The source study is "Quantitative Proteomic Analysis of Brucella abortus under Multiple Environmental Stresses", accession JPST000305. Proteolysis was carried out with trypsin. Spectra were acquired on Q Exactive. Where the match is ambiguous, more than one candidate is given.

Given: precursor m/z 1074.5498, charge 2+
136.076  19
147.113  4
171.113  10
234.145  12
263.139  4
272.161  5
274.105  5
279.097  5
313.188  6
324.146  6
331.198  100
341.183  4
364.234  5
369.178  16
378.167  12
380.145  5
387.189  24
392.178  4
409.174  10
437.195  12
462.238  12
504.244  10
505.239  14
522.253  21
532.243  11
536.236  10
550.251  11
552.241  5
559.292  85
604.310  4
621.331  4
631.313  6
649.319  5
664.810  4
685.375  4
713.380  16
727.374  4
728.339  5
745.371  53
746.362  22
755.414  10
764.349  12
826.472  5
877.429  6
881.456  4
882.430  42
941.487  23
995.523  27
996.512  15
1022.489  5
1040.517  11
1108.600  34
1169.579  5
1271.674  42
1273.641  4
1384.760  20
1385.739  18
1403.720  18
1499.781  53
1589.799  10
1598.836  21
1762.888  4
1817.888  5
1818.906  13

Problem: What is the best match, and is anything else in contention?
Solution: LGTDYVDLYLIHWPMPSK - 99%

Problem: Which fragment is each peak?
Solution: y3+ 331.198 | y5+ 559.292 | y12+ 1499.781 | y6+ 745.371 | y7+ 882.430 | y10+ 1271.674 | y9+ 1108.600 | y8+ 995.523 | b4+ 387.189 | y13+ 1598.836 | a5+ 522.253 | y11+ 1384.760 | imm. Y 136.076 | b12+ 1403.720 | b4-H2O+ 369.178 | b7+ 764.349 | y2+ 234.145 | internal-DYV 378.167 | y4+ 462.238 | b5-H2O+ 532.243 | b5+ 550.251 | b2+ 171.113 | b13+ 1589.799 | b8+ 877.429 | y3-H2O+ 313.188 | internal-HW 324.146 | b6-H2O+ 631.313 | internal-DY 279.097 | b6+ 649.319 | b9-H2O+ 1022.489 | internal-GTD 274.105 | internal-HWPM 552.241 | b15+ 1817.888 | b3+ 272.161 | y6-NH3+ 728.339 | internal-TDY 380.145 | internal-LIH 364.234 | internal-YV 263.139 | y1+ 147.113 | y14++ 881.456

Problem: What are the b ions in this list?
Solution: b2, b3, b4, b5, b6, b7, b8, b12, b13 and b15.

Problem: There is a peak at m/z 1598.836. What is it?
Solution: m/z 1598.836: y13+, the last 13 residues (VDLYLIHWPMPSK), charge 1+.

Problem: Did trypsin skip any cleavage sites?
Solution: No, none.